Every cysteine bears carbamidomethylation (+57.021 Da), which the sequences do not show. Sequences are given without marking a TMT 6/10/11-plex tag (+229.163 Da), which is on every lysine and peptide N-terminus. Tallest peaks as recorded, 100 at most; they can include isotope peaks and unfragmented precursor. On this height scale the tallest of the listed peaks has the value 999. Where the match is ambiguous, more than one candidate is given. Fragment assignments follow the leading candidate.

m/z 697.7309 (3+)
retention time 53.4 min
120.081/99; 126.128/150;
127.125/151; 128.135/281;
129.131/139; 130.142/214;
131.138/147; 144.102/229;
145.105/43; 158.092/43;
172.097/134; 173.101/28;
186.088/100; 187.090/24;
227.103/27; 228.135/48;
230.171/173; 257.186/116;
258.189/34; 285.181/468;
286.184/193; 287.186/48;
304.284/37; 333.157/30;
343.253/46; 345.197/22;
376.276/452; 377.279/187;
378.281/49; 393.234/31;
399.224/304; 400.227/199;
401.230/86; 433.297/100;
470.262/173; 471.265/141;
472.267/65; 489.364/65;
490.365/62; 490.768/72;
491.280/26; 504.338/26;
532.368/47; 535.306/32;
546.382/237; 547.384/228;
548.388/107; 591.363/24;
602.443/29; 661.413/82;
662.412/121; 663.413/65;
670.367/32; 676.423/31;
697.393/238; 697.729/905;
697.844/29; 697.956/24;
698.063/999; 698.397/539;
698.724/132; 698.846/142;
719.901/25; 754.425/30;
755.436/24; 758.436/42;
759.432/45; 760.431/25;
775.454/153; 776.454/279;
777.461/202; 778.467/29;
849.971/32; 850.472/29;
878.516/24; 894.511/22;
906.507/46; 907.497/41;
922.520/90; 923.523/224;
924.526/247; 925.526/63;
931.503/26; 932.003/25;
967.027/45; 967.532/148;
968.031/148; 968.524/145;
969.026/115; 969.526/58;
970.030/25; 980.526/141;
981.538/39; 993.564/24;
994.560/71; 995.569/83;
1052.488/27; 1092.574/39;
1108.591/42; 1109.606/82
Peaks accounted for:
376.276: y(1)
489.364: y(2)
602.443: y(3)
670.367: y(11)^2
719.901: y(12)^2
776.454: y(13)^2
849.971: y(14)^2
393.234: b(1)
697.729: prec^3
120.081: imm F
230.171: intact tag
126.128: reporter ion
127.125: reporter ion
128.135: reporter ion
129.131: reporter ion
130.142: reporter ion
131.138: reporter ion
377.279: y(1) isotope
378.281: y(1) 2nd isotope
698.063: prec^3 isotope
698.397: prec^3 2nd isotope
850.472: y(14)^2 isotope
Possible sequences: {"YFLVGAGAIGCELLK plus a sodium ion in place of a proton (+21.982 Da), site not determined": "fairly high, 90%"}
Observed mass: 2090.171 Da

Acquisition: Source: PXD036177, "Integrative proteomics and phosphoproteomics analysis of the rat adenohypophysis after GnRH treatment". Source organism: Rattus norvegicus. Sample details: material: adenohypophysis; multiplexed conditions: negative control and GnRH (gonadorelin) treated. The protease used was trypsin. Acquisition: HCD on Q Exactive HF.